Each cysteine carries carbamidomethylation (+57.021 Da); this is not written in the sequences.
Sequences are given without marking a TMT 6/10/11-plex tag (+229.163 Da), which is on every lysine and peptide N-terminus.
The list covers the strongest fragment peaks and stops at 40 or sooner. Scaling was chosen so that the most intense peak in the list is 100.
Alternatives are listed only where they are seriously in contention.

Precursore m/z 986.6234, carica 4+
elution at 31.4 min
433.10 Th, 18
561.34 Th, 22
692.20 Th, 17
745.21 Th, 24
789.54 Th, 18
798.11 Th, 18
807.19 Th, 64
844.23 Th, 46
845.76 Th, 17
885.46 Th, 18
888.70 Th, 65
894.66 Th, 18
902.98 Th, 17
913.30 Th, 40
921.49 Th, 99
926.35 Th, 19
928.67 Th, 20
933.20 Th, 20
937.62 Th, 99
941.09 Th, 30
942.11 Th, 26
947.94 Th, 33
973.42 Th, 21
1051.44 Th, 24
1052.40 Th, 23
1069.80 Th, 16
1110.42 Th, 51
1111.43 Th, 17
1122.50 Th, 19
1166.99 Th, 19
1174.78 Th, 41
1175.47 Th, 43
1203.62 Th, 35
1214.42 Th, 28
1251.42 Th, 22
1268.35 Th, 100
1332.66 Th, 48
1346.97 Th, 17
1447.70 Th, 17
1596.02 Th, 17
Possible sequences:
1. QEEEVDYES[+79.9663]EEEEEREGEENDDEDMQEER [95%]
Mods: phosphorylation on S9
Molecular formula: C149[13C]4H229N39[15N]O78PS
Precursor error: -2.5 ppm
Matched intensity: 47%
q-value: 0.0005
Protein match: DNA-directed RNA polymerase I subunit RPA1 (POLR1A, O95602)
Position in protein: 1421-1449
Protein's organism: Homo sapiens
Fragment ions: 433.10 is y3 | 561.34 is y4 | 692.20 is y5 | 745.21 is b4 | 798.11 is y13++ | 807.19 is y6 | 844.23 is b5 | 941.09 is y15++ | 1051.44 is y8 | 1069.80 is y17++ | 1110.42 is b15++ | 1122.50 is b7 | 1174.78 is b16++ | 1203.62 is b17++ | 1251.42 is b8 | 1268.35 is b18++ | 1332.66 is b19++ | 1346.97 is y21++

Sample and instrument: Sample origin: Homo sapiens. Conditions of this sample: strain: HEK293T; material: cells; extract: phosphopeptide enrichment (Fe-NTA); fraction: 2. Proteins were proteolysed with trypsin. Instrument = Orbitrap Fusion Lumos; fragmentation = CID. Fragments were measured at unit resolution, so match them within 0.5 m/z.